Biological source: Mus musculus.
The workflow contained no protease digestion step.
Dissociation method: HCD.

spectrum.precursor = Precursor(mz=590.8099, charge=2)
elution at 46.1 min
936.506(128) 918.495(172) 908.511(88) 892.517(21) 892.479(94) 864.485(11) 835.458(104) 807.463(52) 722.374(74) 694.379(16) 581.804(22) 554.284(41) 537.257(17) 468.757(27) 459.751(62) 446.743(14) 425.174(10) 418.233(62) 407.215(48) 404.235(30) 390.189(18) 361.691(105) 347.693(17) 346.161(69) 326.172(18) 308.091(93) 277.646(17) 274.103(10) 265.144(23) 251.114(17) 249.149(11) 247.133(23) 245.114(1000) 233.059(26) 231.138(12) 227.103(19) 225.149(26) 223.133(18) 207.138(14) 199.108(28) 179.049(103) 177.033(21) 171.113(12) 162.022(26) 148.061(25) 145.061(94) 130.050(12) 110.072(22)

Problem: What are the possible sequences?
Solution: (ac)-AHRFPALTPE
Confidence in the match: almost certain, 99%
Close rivals: n/a

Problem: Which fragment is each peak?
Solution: [(110.07, "imm. H"), (130.05, "y1-H2O"), (148.06, "y1"), (171.11, "internal TP-CO"), (199.11, "internal TP"), (227.10, "y2-H2O"), (245.11, "y2"), (251.11, "b2"), (326.17, "b5++"), (346.16, "y3"), (361.69, "b6++"), (390.19, "b3-NH3"), (407.22, "b3"), (418.23, "b7++"), (459.75, "b8-H2O++"), (468.76, "b8++"), (537.26, "b4-NH3"), (554.28, "b4"), (581.80, "precursor-H2O++"), (694.38, "a6"), (722.37, "b6"), (807.46, "a7"), (835.46, "b7"), (908.51, "a8"), (918.50, "b8-H2O"), (936.51, "b8")]

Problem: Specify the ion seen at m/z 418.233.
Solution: m/z: 418.233 | Ion: b7++ | Description: the first 7 residues (AHRFPAL), charge 2+

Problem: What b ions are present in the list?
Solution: b2, b3, b4, b5, b6, b7 and b8.

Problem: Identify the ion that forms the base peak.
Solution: The ion y2 gives the peak at m/z 245.114; it corresponds to the last 2 residues (PE), charge 1+.

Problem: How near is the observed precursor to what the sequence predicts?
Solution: Since the calculated m/z is 590.8091, the error works out to +1.3 ppm.